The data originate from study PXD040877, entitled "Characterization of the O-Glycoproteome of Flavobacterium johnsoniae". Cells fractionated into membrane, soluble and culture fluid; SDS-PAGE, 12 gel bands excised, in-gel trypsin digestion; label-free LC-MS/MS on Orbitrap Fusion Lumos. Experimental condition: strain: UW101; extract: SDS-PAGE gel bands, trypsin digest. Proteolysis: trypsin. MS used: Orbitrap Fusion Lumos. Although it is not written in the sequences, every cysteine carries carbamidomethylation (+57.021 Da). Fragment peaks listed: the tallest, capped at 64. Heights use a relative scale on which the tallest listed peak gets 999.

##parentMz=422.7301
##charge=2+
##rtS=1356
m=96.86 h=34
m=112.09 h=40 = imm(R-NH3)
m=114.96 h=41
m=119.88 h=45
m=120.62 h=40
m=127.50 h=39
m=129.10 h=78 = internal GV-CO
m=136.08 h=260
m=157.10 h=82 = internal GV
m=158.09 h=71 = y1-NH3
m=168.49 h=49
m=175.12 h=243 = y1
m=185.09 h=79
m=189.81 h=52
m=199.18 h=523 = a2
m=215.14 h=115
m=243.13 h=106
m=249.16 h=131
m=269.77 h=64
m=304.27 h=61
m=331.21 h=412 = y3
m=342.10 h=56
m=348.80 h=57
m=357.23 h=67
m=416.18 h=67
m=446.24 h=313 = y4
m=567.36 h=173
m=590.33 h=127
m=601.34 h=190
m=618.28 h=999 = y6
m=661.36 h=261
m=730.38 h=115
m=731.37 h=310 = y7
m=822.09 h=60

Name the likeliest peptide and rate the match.
* IIGDDGVR [very strong, 99%]